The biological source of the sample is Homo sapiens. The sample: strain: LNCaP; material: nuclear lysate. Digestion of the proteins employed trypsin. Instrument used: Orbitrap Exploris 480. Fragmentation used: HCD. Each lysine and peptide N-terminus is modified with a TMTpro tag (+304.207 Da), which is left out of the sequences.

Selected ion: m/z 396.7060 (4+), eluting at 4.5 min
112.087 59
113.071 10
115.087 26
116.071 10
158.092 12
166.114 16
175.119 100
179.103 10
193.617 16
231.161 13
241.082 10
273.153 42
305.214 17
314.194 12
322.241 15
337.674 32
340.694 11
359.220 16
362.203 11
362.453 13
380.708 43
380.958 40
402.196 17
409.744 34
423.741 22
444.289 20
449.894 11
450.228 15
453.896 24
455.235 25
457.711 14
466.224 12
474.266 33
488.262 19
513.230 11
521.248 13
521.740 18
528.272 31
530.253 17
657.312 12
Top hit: RQQEEM[Oxidation]MRR
Confidence in the match: likely
Other possibilities: RQQEEMM[Oxidation]RR (unlikely)
The peaks do not settle the modification site.
Observed mass: 1582.795 Da
Labelled peaks (first sequence):
112.087,Imm-R-NH3
158.092,y1-NH3
166.114,y2^2
175.119,y1
231.161,b1^2
305.214,tag ion
314.194,y2-NH3
359.220,b3^2
380.708,precursor-CH4SO^4
380.958,precursor-CH4SO^4 M+1
423.741,b4^2
488.262,b5^2